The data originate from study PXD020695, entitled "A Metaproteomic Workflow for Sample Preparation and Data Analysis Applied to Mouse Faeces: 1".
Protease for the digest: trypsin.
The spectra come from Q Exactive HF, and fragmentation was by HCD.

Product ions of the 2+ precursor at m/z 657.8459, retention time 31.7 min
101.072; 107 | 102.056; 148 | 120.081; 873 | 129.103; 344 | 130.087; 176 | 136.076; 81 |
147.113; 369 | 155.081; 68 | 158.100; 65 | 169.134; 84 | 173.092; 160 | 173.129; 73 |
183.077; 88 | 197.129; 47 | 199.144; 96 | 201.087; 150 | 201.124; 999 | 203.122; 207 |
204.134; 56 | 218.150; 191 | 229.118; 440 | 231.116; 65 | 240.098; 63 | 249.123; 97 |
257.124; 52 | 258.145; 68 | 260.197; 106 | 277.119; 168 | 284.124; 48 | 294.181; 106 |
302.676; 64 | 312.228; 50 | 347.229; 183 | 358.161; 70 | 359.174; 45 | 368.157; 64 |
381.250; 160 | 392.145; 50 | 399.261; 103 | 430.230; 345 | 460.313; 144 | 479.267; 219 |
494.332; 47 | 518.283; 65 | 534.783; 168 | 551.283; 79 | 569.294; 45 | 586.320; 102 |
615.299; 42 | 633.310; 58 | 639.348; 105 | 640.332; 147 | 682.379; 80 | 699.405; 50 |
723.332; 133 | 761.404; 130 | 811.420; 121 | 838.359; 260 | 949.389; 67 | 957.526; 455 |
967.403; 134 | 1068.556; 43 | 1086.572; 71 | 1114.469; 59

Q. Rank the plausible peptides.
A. DIEPVKDELEK
ID confidence: near certain, 99%

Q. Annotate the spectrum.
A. 147.113 y1 | 518.283 y4 | 633.310 y5 | 761.404 y6 | 957.526 y8 | 479.267 y8^2+ | 1086.572 y9 | 229.118 b2 | 358.161 b3 | 682.379 b6 | 129.103 y1-H2O | 130.087 y1-NH3 | 258.145 y2-H2O | 615.299 y5-H2O | 1068.556 y9-H2O | 534.783 y9-H2O^2+ | 201.124 a2 | 569.294 internal PVKDE | 102.056 imm(E)

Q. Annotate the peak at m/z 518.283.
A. The peak at m/z 518.283 comes from y4, that is, the last 4 residues (ELEK), charge 1+.

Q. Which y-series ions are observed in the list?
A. y1, y4, y5, y6, y8 and y9.

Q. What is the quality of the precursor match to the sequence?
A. The computed m/z is 657.8430; the error is therefore +4.4 ppm.

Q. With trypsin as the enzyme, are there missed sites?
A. The count is 1, after K6.